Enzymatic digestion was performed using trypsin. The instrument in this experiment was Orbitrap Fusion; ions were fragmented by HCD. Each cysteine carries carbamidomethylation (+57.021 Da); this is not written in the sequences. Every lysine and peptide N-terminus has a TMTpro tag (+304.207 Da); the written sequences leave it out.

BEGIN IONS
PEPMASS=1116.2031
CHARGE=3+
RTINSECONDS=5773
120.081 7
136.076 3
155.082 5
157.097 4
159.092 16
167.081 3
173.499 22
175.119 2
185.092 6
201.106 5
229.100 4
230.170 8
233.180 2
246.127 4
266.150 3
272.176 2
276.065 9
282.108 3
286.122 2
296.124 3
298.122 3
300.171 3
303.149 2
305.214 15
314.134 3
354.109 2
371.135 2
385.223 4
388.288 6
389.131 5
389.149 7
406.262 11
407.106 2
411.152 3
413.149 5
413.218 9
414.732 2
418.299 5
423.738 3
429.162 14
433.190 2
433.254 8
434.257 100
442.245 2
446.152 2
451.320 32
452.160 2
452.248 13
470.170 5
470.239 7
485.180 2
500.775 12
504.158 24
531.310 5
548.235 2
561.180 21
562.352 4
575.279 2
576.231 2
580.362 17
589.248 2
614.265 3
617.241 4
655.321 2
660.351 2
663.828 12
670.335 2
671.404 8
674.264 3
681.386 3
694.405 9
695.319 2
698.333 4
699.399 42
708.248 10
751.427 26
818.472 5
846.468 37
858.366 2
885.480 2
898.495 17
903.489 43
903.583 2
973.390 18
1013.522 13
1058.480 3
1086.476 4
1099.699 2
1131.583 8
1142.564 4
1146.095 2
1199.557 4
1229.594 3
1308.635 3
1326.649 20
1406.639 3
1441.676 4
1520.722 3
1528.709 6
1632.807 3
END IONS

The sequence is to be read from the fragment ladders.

Given a precursor m/z of 1116.2031 and a charge of 3+, the neutral mass equals 3345.587 Da.

Series: y; read from: C-terminus; start: water plus a proton (19.018):
y1 451.320: +432.302 = K(+304.21)
y2 580.362: +129.042 = E
y3 694.405: +114.043 = N
y4 751.427: +57.022 = G
y5 898.495: +147.068 = F
y6 1013.522: +115.027 = D
y7 1142.564: +129.042 = E
y8 1229.594: +87.030 = S
y9 1326.649: +97.055 = P
y10 1441.676: +115.027 = D
y11 1528.709: +87.033 = S
Taking the last y ion from MH+ leaves 1817.89 = an unread stretch

The b-ion series, read from the N-terminus, with a start of 1.007 (one proton):
b1 434.257: +433.250 = E with the terminal +304.21
b2 531.310: +97.053 = P
b4 699.399: +168.089 = a gap (could be A + P, in either order)
b5 846.468: +147.069 = F
b6 903.489: +57.021 = G
b8 1131.583: +228.094 = a gap (could be D + L/I, or E + V, or M + P, or N + N, in either order)
b10 1406.639: +275.056 = a gap (could be C(+57.02) + D, in either order)
b12 1632.807: +226.168 = perhaps L/I + L/I

Between the cleavages of b 1632.807 and y 1528.709, by the precursor mass: 186.09 = W

These singly charged ions give only part of the sequence: EP<gap 168.089>FG<gap 228.094><gap 275.056><gap 226.168>WSDPSEDFGNEK.

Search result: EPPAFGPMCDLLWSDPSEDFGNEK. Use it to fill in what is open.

168.089 = PA (calculated 168.090)
228.094 = PM (calculated 228.093)
275.056 = C(cam)D (calculated 275.058)
226.168 = LL (calculated 226.168)
The peptide's calculated mass is 3345.582 Da.

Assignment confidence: 0.99
Ions assigned: 451.320 [y1 +K], 580.362 [y2 +E], 694.405 [y3 +N], 751.427 [y4 +G], 898.495 [y5 +F], 1013.522 [y6 +D], 1142.564 [y7 +E], 1229.594 [y8 +S], 1326.649 [y9 +P], 663.828 [y9^2], 1441.676 [y10 +D], 1528.709 [y11 +S], 434.257 [b1 +E], 531.310 [b2 +P], 699.399 [b4 +PA], 846.468 [b5 +F], 903.489 [b6 +G], 1131.583 [b8 +PM], 1406.639 [b10 +CD], 1632.807 [b12 +LL], 562.352 [y2-H2O], 1308.635 [y9-H2O], 655.321 [y9-NH3^2], 681.386 [b4-H2O], 885.480 [b6-H2O], 406.262 [a1], 671.404 [a4], 818.472 [a5], 155.082 [internal-GP], 157.097 [internal-PS-CO], 167.081 [internal-PS-H2O], 185.092 [internal-PS], 201.106 [internal-PM-CO], 229.100 [internal-PM], 266.150 [internal-PPA], 272.176 [internal-LW-CO], 276.065 [internal-CD], 286.122 [internal-GPM], 296.124 [internal-PSE-H2O], 300.171 [internal-LW], 314.134 [internal-PSE], 389.131 [internal-PMC], 389.149 [internal-CDL], 407.106 [internal-MCD], 413.218 [internal-PPAF], 429.162 [internal-DPSE], 433.190 [internal-FGPM], 446.152 [internal-GPMC], 470.239 [internal-PPAFG], 504.158 [internal-PMCD], 576.231 [internal-PSEDF], 617.241 [internal-PMCDL], 120.081 [immonium F], 159.092 [immonium W], 305.214 [intact tag]